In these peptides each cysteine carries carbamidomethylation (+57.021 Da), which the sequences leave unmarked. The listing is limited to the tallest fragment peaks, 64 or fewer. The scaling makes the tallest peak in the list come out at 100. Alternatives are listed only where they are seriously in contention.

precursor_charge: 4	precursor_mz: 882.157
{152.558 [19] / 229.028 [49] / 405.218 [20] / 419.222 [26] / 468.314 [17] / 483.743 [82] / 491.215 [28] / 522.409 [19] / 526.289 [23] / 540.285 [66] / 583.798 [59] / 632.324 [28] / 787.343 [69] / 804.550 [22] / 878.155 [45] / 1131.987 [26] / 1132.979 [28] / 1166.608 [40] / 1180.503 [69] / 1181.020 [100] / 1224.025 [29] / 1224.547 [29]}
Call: KREQSHAEISPPAESGQAVEECKEEGEEKQE
How sure: 0.60
Fragment matches: b7++ = 419.222 | b8++ = 483.743 | b9++ = 540.285 | b10++ = 583.798 | b11++ = 632.324 | y21+++ = 787.343 | y20++ = 1131.987 | b10 = 1166.608 | y21++ = 1180.503 | y22++ = 1224.025

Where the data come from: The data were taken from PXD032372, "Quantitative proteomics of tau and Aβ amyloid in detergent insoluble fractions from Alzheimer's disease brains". The sample analysed here came from Homo sapiens. Enzyme used for proteolysis: Lys-N. Data were collected with HCD fragmentation on Orbitrap Eclipse.